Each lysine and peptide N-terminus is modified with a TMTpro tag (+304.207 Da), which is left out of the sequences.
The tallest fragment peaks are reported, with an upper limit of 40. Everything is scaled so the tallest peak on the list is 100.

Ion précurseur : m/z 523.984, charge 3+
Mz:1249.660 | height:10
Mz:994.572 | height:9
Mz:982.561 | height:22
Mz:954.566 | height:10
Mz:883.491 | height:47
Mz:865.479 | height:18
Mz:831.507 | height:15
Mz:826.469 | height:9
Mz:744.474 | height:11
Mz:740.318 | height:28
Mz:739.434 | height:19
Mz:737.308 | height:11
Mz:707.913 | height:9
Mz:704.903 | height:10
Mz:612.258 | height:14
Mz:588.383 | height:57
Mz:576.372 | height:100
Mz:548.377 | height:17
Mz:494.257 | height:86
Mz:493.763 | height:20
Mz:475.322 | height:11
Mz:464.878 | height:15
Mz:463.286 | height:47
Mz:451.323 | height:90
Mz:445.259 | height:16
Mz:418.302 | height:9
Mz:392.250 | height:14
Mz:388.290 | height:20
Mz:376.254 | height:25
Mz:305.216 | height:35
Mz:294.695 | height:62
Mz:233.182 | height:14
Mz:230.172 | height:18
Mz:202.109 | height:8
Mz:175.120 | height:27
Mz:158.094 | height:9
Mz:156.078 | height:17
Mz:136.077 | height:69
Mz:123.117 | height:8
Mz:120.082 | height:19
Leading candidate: SALYSGVHK, 99%
Modifications: only the fixed ones | Formula: C59[13C]14H118N14[15N]4O19 | Calculated monoisotopic mass: 1568.9172 Da | Backbone bonds with an ion: 8 of 8 | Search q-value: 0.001 | Protein: SAM and SH3 domain-containing protein 1 (Sash1, P59808) | Protein positions: 297-305
Marked peaks:
- imm. Y, 136.077
- y2++, 294.695
- tag ion, 305.216
- b1, 392.250
- y1, 451.323
- b2, 463.286
- a3, 548.377
- b3, 576.372
- y2, 588.383
- b4, 739.434
- y4, 744.474
- b5, 826.469
- y5, 831.507
- b6-H2O, 865.479
- b6, 883.491
- a7, 954.566
- b7, 982.561
- y6, 994.572

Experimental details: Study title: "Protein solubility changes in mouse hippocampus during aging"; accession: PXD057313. In terms of species, the sample is from Mus musculus. Conditions of this sample: run type: fraction series; material: hippocampus; fraction: 13. Cleaved with trypsin. Acquired on Orbitrap Exploris 480 with HCD.